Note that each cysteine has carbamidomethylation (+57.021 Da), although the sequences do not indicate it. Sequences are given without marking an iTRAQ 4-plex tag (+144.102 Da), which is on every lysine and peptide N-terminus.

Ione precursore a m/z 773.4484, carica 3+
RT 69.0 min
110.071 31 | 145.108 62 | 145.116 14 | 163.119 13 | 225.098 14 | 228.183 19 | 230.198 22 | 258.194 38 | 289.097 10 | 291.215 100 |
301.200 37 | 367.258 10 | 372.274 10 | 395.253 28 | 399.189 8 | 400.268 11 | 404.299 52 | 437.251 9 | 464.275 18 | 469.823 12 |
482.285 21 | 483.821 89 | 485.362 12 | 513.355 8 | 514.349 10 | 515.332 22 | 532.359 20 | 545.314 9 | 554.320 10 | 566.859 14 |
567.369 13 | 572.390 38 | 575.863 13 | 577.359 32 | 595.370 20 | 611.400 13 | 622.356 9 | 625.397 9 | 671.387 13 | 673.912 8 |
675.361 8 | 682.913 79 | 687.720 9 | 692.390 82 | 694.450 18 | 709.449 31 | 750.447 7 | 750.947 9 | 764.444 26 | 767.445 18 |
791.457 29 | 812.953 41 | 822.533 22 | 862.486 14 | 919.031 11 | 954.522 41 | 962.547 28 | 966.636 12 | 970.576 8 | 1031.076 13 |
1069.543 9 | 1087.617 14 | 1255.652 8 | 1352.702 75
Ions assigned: y(1) at 291.215 | y(2) at 404.299 | y(3) at 532.359 | y(4) at 692.390 | y(5) at 791.457 | y(6) at 954.522 | y(7) at 1069.543 | y(9) at 1255.652 | y(10) at 1352.702 | y(11)(2+) at 812.953 | y(12)(2+) at 862.486 | y(13)(2+) at 919.031 | y(14)(2+) at 962.547 | y(15)(2+) at 1031.076 | y(15)(3+) at 687.720 | b(1) at 258.194 | b(2) at 395.253 | b(3) at 482.285 | b(4) at 595.370 | b(6) at 966.636 | b(6)(2+) at 483.821 | b(8)(2+) at 575.863 | b(9)(2+) at 625.397 | b(10)(2+) at 682.913 | b(11)(2+) at 764.444 | y(3)-H2O at 514.349 | y(3)-NH3 at 515.332 | y(4)-NH3 at 675.361 | b(3)-H2O at 464.275 | b(4)-H2O at 577.359 | b(8)-H2O(2+) at 566.859 | b(10)-H2O(2+) at 673.912 | a(1) at 230.198 | a(2) at 367.258 | a(4) at 567.369 | precursor-H2O(3+) at 767.445 | internal-HS at 225.098 | internal-CQ at 289.097 | internal-VK at 372.274 | internal-PSVD at 399.189 | internal-HSLV at 437.251 | internal-LVK at 485.362 | internal-SLVK at 572.390 | immonium H at 110.071 | intact tag at 145.108
Likeliest peptide: LHSLVKPSVDYVCQLK
Probability correct: 99%
Mods: only the fixed ones; Molecular formula: C97[13C]9H176N25[15N]3O27S; Calculated mass: 2317.3193 Da; Bond coverage: 15 of 15; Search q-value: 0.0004; Source protein: Glutathione S-transferase LANCL1 (LANCL1, O43813); Residues whose order the peaks leave open: none

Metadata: Species of origin: Homo sapiens. The digestion used trypsin. The measurements were made on LTQ Orbitrap Velos.